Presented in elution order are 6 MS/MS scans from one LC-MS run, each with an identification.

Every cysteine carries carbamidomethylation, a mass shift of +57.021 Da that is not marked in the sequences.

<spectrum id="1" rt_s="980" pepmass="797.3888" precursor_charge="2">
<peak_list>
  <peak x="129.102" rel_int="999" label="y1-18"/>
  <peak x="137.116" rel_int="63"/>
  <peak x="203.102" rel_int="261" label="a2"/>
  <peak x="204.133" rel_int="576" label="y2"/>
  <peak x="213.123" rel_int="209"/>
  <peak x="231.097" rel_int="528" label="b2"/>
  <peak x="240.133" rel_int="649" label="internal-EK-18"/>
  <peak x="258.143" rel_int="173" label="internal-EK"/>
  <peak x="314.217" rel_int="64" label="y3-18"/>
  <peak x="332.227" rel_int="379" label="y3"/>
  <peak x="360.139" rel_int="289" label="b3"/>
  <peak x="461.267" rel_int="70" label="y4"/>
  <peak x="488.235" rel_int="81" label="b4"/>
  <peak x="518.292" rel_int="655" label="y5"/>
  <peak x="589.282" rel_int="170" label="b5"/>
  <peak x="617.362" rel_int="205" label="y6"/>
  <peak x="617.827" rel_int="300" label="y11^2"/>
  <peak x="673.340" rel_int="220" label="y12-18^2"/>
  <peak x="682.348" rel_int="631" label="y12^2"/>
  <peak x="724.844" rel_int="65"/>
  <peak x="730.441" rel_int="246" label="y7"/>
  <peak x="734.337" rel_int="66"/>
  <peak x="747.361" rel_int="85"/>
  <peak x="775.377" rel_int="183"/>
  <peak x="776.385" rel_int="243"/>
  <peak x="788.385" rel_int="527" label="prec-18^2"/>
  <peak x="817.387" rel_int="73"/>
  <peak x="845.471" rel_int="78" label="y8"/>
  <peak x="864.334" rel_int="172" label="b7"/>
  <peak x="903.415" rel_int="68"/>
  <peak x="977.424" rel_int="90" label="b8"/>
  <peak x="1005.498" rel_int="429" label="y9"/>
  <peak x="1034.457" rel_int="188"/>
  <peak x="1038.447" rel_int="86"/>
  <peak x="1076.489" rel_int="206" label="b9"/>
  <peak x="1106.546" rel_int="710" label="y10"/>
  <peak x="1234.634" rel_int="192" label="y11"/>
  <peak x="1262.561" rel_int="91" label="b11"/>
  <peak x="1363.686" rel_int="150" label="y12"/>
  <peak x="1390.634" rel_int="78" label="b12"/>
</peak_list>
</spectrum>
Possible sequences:
1) TEEKTCDLVGEKGK, 99%
Precursor error: -5.4 ppm

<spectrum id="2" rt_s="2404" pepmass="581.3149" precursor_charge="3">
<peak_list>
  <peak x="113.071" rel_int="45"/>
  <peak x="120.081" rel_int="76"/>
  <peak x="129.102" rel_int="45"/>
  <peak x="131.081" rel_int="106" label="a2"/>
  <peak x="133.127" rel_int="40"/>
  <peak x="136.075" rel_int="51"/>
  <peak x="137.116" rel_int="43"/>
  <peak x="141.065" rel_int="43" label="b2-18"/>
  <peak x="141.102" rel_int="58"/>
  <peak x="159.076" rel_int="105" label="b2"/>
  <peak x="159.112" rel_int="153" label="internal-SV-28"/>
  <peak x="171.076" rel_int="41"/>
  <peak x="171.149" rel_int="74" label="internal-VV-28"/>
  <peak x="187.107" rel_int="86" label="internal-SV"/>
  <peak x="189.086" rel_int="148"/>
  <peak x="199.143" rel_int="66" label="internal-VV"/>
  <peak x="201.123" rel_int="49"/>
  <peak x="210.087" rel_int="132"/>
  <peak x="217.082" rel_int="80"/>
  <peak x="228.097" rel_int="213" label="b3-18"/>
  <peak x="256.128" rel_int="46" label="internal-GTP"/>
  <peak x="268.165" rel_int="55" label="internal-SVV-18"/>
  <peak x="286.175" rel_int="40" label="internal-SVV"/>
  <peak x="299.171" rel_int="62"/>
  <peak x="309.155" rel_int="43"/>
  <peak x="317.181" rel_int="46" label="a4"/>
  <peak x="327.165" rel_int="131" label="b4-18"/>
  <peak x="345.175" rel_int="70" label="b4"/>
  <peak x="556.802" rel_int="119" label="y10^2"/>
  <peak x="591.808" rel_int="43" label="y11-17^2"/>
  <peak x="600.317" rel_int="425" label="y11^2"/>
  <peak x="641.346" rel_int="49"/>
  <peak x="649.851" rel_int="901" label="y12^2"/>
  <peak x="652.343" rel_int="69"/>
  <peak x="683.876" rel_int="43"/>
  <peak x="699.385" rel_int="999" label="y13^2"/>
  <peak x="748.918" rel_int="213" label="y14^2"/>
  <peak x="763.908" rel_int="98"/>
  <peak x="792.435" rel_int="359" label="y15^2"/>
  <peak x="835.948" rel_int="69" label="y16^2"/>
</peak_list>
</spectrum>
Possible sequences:
1) ASSVVVSGTPIRRPMGQ, 90%
Precursor error: -4.4 ppm

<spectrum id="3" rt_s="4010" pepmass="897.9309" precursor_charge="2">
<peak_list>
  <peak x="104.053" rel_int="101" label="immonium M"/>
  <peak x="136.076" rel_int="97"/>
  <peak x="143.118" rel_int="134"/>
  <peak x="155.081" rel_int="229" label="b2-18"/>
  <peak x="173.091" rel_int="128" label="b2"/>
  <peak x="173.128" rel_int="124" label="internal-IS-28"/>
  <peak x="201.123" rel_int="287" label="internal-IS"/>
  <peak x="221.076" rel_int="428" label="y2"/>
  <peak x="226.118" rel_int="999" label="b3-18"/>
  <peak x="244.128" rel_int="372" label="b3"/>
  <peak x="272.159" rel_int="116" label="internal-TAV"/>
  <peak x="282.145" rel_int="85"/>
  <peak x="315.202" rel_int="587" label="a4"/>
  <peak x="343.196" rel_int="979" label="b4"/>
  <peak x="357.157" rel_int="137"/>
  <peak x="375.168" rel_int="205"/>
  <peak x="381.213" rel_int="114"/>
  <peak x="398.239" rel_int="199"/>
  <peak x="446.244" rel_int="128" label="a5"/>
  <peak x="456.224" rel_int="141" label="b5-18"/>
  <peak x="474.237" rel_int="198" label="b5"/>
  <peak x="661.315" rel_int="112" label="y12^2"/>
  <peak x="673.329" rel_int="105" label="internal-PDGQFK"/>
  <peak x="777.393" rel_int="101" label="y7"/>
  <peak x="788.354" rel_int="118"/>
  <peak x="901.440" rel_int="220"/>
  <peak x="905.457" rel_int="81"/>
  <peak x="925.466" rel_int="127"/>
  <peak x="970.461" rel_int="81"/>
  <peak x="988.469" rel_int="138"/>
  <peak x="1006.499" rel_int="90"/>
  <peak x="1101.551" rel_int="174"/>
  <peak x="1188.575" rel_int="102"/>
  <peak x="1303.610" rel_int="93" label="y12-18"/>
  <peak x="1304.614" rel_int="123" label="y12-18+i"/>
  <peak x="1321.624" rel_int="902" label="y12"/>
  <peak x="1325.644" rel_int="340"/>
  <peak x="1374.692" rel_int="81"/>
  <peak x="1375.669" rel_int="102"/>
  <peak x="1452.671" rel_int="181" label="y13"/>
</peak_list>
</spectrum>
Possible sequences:
1) ATAVMPDGQFKDISLSD, 90%
Precursor error: -1.8 ppm

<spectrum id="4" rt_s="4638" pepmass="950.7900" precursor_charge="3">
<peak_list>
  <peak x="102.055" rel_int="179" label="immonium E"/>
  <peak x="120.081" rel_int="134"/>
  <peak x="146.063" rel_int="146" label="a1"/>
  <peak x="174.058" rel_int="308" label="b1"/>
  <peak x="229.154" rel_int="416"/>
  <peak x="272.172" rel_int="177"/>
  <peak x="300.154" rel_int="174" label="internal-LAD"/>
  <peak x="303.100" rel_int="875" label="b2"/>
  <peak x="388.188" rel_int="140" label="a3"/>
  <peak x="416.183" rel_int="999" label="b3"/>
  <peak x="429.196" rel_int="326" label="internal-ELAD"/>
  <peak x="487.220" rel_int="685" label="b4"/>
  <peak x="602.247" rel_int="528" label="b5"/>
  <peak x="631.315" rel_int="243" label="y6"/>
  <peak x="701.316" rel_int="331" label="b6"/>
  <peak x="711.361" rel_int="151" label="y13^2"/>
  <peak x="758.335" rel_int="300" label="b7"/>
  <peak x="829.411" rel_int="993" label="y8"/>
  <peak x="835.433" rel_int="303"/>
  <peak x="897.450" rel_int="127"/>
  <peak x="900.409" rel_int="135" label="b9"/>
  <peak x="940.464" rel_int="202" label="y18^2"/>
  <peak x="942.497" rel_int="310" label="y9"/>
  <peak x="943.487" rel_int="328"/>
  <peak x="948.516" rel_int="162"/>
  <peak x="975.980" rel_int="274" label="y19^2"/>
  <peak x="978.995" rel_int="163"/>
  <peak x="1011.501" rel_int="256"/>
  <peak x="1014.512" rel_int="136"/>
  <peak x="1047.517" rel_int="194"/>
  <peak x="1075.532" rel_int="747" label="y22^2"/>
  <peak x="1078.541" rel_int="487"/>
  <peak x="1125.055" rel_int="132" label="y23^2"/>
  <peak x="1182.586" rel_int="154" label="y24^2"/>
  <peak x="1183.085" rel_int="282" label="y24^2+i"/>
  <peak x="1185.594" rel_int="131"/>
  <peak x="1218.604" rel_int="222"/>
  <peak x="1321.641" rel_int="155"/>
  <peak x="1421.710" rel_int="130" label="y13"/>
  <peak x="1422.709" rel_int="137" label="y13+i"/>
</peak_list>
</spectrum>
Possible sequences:
1) (+42.01)-MELADVGAAASSQGVHDQVLPTPNASSR, 90%
Precursor error: -4.6 ppm

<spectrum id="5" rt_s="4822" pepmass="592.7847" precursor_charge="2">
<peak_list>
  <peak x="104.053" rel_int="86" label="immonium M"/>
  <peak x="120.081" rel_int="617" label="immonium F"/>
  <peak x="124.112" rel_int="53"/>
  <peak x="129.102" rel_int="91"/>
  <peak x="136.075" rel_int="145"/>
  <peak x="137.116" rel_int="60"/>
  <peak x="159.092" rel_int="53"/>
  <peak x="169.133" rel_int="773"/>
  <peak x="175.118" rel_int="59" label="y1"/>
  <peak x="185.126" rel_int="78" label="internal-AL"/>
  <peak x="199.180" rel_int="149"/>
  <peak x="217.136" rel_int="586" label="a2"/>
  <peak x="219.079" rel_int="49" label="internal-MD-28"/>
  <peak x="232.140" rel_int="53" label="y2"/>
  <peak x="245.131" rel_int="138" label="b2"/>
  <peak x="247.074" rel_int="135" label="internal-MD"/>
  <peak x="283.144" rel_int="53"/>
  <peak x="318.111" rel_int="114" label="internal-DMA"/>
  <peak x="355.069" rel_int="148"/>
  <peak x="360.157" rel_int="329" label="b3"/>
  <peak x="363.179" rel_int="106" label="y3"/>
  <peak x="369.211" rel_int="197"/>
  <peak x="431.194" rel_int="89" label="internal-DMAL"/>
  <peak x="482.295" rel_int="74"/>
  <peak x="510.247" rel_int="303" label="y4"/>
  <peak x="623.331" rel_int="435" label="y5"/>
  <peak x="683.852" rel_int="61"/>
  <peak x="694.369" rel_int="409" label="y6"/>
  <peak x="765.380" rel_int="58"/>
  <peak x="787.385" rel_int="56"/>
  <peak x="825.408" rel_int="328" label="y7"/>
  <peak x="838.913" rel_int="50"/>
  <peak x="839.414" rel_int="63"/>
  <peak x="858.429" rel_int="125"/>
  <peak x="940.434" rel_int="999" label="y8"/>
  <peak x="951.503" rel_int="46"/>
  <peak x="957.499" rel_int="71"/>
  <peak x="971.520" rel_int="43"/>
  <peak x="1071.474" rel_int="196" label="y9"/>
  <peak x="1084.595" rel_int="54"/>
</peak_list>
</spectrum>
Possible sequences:
1) LMDMALFMGR, 99%
Precursor error: -0.3 ppm

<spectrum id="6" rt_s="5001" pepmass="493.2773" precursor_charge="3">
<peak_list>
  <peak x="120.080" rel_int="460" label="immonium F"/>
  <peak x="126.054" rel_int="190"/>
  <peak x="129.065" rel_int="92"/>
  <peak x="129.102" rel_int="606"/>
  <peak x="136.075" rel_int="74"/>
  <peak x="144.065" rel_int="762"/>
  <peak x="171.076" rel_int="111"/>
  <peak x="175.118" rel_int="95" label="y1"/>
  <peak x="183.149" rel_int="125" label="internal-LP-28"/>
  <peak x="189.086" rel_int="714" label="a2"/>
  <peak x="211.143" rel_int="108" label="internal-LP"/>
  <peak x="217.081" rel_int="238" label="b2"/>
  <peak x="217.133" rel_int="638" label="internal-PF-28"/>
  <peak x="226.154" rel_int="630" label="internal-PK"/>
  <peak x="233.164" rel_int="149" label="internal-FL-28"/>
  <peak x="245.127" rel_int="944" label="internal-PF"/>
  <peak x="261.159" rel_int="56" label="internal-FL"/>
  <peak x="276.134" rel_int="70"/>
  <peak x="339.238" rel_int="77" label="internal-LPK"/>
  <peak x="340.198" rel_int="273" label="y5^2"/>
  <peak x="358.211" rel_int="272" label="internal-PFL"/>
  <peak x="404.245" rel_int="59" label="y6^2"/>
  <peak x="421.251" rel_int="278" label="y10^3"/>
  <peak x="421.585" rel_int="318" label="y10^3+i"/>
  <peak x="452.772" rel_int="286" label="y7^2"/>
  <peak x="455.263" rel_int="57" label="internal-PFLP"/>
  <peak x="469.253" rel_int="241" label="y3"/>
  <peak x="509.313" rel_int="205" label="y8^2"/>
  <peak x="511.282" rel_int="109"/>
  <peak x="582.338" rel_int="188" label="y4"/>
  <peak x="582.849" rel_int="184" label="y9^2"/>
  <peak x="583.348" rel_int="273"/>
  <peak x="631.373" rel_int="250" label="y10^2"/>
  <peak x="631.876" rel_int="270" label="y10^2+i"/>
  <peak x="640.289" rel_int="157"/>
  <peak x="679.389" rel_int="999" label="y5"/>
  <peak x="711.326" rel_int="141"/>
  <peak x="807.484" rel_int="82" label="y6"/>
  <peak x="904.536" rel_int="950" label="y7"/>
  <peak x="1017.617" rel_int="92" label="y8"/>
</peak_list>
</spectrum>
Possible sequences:
1) DTPFLPKPLFFR, 99%
Precursor error: -1.9 ppm

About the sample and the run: This one is from Homo sapiens. Sample details: extract: whole proteome; method: triplex SILAC (light/medium/heavy), basic reversed-phase fractionation, Q Exactive; silac mix: light lenalidomide 1 uM, medium lenalidomide 10 uM, heavy DMSO; fraction: 06. Precursors were fragmented using HCD.